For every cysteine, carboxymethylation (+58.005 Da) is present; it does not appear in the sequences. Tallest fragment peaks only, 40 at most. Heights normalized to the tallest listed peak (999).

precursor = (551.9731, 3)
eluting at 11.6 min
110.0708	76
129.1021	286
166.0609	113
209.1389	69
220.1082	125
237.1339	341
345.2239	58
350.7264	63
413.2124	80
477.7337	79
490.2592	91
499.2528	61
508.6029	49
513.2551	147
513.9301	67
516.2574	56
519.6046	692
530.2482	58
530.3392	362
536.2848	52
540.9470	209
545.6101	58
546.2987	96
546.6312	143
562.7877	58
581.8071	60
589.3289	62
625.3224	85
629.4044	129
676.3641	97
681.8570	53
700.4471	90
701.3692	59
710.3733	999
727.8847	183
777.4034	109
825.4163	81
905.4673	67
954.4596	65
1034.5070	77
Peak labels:
mz,ion
345.2239,y3
350.7264,y7²⁺
413.2124,b7²⁺
477.7337,b8²⁺
513.2551,b9²⁺
530.3392,y5
546.2987,parent-NH3³⁺
546.6312,parent-NH3³⁺+i
562.7877,b10²⁺
629.4044,y6
700.4471,y7
727.8847,y13²⁺
825.4163,b7
954.4596,b8
Suggested sequence: AKERQPDEAVGKVAR (confidence 90%)
Mods: none
Precursor error: +1.0 ppm
Explained intensity: 29%
Backbone bonds with an ion: 6 of 14
Taxon: Homo sapiens
Observed mass: 1652.897 Da
Specificity: one end was not made by the enzyme

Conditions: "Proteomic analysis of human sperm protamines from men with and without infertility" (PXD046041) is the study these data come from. Organism of origin: Homo sapiens. The study assesses protamine isoforms and post-translational modifications in human sperm to find how they differ in infertile men with reduced sperm motility or low sperm count. Sperm from fertile normozoospermic men, infertile asthenozoospermic men and infertile oligoasthenoteratozoospermic men were analysed by top-down and bottom-up LC-MS. These bottom-up runs digest gel-isolated protamine bands with trypsin, chymotrypsin or elastase. Protease: chymotrypsin. The peptides were measured on Orbitrap Fusion Lumos.